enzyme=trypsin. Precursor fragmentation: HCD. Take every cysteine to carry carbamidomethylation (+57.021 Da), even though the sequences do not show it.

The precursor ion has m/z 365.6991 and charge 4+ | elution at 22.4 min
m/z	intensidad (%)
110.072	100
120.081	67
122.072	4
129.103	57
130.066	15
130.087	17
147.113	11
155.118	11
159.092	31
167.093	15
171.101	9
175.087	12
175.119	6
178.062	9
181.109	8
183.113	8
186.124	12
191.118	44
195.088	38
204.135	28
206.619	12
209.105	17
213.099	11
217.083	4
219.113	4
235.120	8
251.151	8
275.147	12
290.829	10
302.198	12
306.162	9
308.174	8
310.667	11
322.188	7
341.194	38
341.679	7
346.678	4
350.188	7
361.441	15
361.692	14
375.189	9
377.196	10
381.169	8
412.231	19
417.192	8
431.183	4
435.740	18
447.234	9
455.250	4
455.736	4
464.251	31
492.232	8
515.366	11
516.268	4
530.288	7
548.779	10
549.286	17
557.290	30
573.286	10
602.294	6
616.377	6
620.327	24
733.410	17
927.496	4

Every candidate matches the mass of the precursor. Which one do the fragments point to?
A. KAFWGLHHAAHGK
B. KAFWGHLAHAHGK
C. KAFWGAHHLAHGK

Option B.

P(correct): 99%
Explained peaks: y1 at 147.11, y2 at 204.14, y3 at 341.19, y3(2+) at 171.10, y4 at 412.23, y4(2+) at 206.62, y5 at 549.29, y5(2+) at 275.15, y6 at 620.33, y6(2+) at 310.67, y7 at 733.41, y8(2+) at 435.74, y8(3+) at 290.83, y9 at 927.50, y9(2+) at 464.25, y10(2+) at 557.29, b9(3+) at 350.19, y1-H2O at 129.10, y1-NH3 at 130.09, y2-H2O at 186.12, y9-NH3(2+) at 455.74, y10-NH3(2+) at 548.78, b2-NH3 at 183.11, b5-NH3 at 573.29, precursor-NH3(4+) at 361.44, internal-GH-CO at 167.09, internal-AH-CO at 181.11, internal-AF-CO at 191.12, internal-GH at 195.09, internal-AH at 209.11, internal-AF at 219.11, internal-HL at 251.15, internal-GHL at 308.17, internal-HLA at 322.19, internal-WGH at 381.17, immonium H at 110.07, immonium F at 120.08, immonium W at 159.09, precursor-NH3(4+)+i at 361.69